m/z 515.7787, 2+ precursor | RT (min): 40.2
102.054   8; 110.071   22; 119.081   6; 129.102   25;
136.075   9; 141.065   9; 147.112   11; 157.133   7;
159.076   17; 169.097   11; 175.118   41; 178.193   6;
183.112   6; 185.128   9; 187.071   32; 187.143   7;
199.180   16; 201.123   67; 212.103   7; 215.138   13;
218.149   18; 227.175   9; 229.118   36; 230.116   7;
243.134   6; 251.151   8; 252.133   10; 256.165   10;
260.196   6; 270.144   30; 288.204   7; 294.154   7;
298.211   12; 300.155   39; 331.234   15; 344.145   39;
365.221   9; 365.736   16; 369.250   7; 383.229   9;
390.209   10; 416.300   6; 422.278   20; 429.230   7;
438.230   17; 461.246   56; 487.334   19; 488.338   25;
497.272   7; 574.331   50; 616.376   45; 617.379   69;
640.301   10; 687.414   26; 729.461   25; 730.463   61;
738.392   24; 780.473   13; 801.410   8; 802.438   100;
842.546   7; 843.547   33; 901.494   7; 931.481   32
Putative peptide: VEDLLAQSR [firm]
Mods: none; Molecular formula: C43H75N13O16; Calculated monoisotopic mass: 1029.5455 Da; Precursor error: -2.5 ppm; Share of listed intensity explained: 36%; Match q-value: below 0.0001; Source protein: Rootletin (CROCC, Q5TZA2); Protein positions: 93-101; Taxon: Homo sapiens; Neutral mass: 1029.543 Da; Residues the ladder does not order: Q7-S8
Identified fragments:
- 175.118: y1
- 390.209: y3
- 461.246: y4
- 574.331: y5
- 687.414: y6
- 802.438: y7
- 931.481: y8
- 229.118: b2
- 344.145: b3
- 201.123: a2
- 298.211: int(LLA)
- 102.054: imm E
Probable co-eluting peptide: GELLEAIKR, 2+, precursor 514.81. Ions: b2 187.071, b3 300.155, y3 416.300, y4 487.334, y5 616.376, y6 729.461, y7 842.546

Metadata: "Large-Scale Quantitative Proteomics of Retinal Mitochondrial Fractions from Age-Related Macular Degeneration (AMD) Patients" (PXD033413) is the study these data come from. The biological source of the sample is Homo sapiens. Sample conditions: material: retinal pigment epithelium, organelle-enriched fraction; clinical group: early AMD (Minnesota Grading System stage 2). Digest: trypsin. The mass spectrometer was Orbitrap Fusion Lumos.